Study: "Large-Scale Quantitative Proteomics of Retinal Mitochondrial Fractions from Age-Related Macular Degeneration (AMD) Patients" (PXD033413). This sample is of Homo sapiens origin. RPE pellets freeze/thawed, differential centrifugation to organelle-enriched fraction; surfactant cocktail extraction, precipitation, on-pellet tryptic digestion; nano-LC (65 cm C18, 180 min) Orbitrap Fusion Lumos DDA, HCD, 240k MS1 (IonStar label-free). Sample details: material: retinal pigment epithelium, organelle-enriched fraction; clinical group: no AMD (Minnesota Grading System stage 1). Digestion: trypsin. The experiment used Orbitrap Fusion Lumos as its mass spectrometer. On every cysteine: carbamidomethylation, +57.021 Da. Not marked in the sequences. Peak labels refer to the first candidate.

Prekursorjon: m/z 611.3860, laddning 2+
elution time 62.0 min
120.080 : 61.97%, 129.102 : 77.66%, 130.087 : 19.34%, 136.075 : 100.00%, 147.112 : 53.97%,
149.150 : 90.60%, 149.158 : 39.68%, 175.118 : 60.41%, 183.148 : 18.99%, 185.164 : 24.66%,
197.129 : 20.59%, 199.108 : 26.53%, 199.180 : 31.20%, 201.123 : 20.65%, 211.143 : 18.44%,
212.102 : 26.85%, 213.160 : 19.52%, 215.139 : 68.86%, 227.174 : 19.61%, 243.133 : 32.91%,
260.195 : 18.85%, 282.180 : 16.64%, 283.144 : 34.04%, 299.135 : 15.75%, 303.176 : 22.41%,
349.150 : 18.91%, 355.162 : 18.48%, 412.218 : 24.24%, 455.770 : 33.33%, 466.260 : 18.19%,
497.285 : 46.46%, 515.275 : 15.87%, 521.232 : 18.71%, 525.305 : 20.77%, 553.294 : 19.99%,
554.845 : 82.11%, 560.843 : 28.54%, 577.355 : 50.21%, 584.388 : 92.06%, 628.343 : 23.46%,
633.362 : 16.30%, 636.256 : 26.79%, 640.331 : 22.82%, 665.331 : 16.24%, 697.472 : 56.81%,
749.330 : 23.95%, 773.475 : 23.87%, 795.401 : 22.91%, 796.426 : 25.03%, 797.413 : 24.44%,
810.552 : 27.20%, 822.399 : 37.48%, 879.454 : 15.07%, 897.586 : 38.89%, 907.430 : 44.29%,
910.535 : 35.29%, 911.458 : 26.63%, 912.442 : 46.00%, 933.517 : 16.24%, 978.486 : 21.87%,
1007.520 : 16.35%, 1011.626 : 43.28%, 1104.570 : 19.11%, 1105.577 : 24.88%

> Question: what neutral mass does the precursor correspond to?
A neutral mass of 1220.757 Da follows from (m/z − 1.00728) × 2.

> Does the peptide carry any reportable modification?
No, nothing to report.

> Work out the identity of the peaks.
y1 +R at 175.118 | y5 at 584.388 | y6 +I at 697.472 | y7 +I at 810.552 | y8 +S at 897.586 | y9 +N at 1011.626 | y10^2+ +P at 554.845 | b2 +IP at 211.143 | b4 +NS at 412.218 | b5 +I at 525.305 | a2 at 183.148 | int. IPA at 282.180 | int. PNS at 299.135

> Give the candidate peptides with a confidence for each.
IPNSIIPALKR - firm

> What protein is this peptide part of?
Lysophospholipid acyltransferase 5 (LPCAT3, Q6P1A2), residues 223 to 233.

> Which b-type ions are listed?
b2, b4 and b5.